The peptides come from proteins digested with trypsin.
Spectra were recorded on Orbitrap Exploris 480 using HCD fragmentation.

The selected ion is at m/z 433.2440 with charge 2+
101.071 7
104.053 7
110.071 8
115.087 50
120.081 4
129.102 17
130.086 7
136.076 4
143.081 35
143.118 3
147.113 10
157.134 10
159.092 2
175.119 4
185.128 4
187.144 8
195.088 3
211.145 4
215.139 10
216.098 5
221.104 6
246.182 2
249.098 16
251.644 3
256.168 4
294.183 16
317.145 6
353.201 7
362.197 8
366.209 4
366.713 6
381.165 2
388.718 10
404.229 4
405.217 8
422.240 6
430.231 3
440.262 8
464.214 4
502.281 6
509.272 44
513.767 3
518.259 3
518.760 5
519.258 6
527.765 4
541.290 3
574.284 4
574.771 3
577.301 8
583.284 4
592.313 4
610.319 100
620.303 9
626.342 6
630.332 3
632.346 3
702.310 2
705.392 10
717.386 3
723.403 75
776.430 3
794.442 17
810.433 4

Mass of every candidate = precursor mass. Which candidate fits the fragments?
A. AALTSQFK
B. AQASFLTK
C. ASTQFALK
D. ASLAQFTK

The answer is A. Matching the b and y ions to the spectrum gives 9 for A, 2 for B, 2 for C and 2 for D.

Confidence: 99%
Ions assigned:
ion	m/z
Imm-Q	101.071
a2	115.087
Imm-F	120.081
y1-H2O	129.102
y1-NH3	130.086
b2	143.081
y1	147.113
internal AL-CO	157.134
internal AL	185.128
internal LT-CO	187.144
internal LT	215.139
internal SQ	216.098
b3	256.168
y2	294.183
internal TSQ	317.145
y6-H2O++	353.201
y7-H2O++	388.718
y3-H2O	404.229
y3-NH3	405.217
y3	422.240
internal LTSQ	430.231
internal TSQF	464.214
y4	509.272
y5-H2O	592.313
y5	610.319
y6-H2O	705.392
y6	723.403
y7-H2O	776.430
y7	794.442